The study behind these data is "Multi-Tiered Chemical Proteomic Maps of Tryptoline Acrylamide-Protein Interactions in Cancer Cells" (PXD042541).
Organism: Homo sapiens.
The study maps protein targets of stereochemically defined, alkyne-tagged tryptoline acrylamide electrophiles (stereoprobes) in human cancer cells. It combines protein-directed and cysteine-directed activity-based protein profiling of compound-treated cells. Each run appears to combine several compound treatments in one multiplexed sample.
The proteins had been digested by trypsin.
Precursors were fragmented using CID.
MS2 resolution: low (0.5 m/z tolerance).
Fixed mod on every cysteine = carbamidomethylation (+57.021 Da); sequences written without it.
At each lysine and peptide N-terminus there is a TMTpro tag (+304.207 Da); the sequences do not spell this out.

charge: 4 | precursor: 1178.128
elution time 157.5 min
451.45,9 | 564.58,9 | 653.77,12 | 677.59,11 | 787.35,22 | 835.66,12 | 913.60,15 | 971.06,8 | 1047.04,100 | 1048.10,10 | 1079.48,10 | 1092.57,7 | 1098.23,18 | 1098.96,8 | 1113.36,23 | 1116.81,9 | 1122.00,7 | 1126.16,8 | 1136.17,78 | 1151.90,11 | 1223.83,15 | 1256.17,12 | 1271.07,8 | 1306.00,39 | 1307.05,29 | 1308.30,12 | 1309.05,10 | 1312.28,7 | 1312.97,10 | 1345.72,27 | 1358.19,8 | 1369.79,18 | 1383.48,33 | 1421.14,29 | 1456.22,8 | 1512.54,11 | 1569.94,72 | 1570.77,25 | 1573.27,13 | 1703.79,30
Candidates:
1. FLELGKEEDFHPELESLDGDLDPGLPSTEDVILK: 0.90
Modified residues: only the fixed ones
Elemental formula: C194[13C]21H337N41[15N]6O69
Monoisotopic mass: 4708.4833 Da
Cleavages seen: 9 of 33
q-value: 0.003
From protein: ARF GTPase-activating protein GIT1 (GIT1, Q9Y2X7)
Taxon: Homo sapiens
Neutral mass: 4708.483 Da
Residues the ladder does not order: F1-D9, F10-D18, G19-D22, P23-G24, P26-S27, T28-V31
Peaks accounted for:
1306.00  y9
1307.05  y9 iso1
787.35  y12^2
1098.23  b24^3
913.60  b18^3
1573.27  y12
835.66  b9^2
653.77  y9^2
677.59  y3
564.58  y2
451.45  y1
1122.00  y7